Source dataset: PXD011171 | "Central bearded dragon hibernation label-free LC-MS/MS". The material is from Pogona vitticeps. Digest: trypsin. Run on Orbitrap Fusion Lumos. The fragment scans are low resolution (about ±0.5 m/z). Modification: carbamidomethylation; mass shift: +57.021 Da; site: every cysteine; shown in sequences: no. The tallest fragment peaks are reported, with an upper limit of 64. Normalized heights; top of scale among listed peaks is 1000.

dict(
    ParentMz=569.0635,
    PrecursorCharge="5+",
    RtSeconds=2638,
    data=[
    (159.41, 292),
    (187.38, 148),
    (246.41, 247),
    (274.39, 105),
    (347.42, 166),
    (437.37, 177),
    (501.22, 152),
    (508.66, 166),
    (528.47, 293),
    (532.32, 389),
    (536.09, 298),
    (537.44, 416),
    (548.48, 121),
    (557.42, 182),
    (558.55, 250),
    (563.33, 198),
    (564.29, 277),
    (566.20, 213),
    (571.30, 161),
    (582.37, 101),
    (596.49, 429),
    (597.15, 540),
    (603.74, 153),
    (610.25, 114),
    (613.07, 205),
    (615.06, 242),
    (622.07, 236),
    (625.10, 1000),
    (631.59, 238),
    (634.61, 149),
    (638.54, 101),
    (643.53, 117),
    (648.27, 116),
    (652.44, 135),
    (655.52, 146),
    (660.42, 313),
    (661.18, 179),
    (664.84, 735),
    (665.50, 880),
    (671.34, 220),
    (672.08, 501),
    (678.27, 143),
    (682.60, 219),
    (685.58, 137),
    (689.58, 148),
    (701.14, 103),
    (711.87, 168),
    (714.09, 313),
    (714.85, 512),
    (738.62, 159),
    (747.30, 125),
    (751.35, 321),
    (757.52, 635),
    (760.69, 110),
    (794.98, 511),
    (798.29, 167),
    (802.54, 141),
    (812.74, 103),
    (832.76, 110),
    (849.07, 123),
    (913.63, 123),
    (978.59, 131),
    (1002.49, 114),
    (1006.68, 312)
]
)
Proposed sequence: DACIIEKGEENCGHLIEAHKACMR
Confidence in the match: very strong, 99%
PTMs: only the fixed ones | Chemical formula: C115H189N37O39S4 | Calculated mass: 2840.2826 Da | Mass error: -0.5 ppm | Backbone bonds with an ion: 15 of 23 | From protein: Cytochrome c oxidase copper chaperone (COX17, A0A6J0TGD8) | Protein positions: 38-61 | Species: Pogona vitticeps | Precursor neutral mass: 2840.281 Da | Order taken from the database: D1-A2, I5-E6, G8-E9, N11-C12, G13-H14, A21-R24
Assignments:
537.44,y(4)
665.50,y(5) +K
802.54,y(6) +H
437.37,y(7)^2 +A
1002.49,y(8) +E
558.55,y(9)^2 +I
615.06,y(10)^2 +L
711.87,y(12)^2 +GH
849.07,y(14)^2 +NC
913.63,y(15)^2 +E
1006.68,y(17)^2 +GE
714.09,y(18)^3 +K
794.98,y(20)^3 +IE
832.76,y(21)^3 +I
187.38,b(2) +DA
347.42,b(3) +C